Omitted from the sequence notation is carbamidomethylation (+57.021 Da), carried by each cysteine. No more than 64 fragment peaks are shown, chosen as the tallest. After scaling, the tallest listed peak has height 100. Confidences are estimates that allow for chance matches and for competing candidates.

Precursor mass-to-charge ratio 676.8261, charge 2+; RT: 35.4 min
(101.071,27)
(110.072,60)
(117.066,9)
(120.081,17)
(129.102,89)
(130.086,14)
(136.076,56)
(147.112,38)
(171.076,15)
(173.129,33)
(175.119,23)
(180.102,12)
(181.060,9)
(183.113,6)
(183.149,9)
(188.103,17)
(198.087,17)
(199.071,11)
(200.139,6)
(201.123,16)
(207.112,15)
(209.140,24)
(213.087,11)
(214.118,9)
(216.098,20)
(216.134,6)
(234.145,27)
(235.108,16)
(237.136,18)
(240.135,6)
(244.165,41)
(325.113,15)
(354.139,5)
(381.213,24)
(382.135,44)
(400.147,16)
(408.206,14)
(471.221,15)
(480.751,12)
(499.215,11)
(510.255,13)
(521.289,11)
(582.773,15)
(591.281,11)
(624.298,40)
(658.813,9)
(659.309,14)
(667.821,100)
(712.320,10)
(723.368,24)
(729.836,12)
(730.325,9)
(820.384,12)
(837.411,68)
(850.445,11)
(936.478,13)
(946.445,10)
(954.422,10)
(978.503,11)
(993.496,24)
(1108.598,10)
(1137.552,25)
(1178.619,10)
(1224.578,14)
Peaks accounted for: a1 101.07; immonium F 120.08; y1-H2O 129.10; y1-NH3 130.09; y1 147.11; a2 188.10; b2-H2O 198.09; b2-NH3 199.07; int(FS-CO) 207.11; int(VN) 214.12; b2 216.10; y2-H2O 216.13; y2 234.15; int(FS) 235.11; y3 381.21; b5-NH3 400.15; b6-NH3 499.22; y4 510.26; y5 624.30; parent-H2O 2+ 667.82; b8-NH3 712.32; y6 723.37; y7-NH3 820.38; y7 837.41; y8 936.48; b10-H2O 954.42; y9 993.50; y11 1137.55; y12 1224.58
First choice: QSGSGVNVNEFSK, confident
Elemental formula: C56H89N17O22
Error: +0.6 ppm
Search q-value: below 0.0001
Protein: Tr-type G domain-containing protein (A0A7M7Q893)
Residues: 337-349
Neutral mass: 1351.638 Da
Stretches of unproven order: G3-S4

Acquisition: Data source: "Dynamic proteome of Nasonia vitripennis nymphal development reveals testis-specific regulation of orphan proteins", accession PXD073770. Source organism: Nasonia vitripennis. enzyme=trypsin. MS used: Q Exactive HF.